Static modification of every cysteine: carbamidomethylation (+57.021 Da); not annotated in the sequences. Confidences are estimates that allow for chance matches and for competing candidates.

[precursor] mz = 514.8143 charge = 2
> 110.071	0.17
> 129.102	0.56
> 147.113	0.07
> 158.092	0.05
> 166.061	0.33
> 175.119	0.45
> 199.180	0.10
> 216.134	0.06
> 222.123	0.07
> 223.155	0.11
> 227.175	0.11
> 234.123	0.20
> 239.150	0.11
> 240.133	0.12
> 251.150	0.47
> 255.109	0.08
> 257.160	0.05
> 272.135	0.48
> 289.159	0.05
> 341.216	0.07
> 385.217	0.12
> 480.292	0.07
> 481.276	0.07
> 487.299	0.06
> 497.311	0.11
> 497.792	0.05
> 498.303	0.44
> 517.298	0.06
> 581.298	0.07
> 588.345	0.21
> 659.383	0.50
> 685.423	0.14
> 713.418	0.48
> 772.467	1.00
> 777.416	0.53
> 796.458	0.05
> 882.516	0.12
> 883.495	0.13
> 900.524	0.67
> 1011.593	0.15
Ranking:
1) KQREAVLGK, probability 70%
2) KQVQKLER, probability 15%
Another sequence also explains some of the peaks.
Peak annotations under the best match:
  129.102 y(1)-H2O
  147.113 y(1)
  239.150 b(2)-H2O
  240.133 b(2)-NH3
  257.160 b(2)
  341.216 internal AVLG
  772.467 y(7)
  882.516 b(8)
  883.495 y(8)-NH3
  900.524 y(8)

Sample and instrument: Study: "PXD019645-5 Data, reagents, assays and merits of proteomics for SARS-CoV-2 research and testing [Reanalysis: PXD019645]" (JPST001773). The proteins underwent trypsin digestion. Recorded on Orbitrap Fusion Lumos.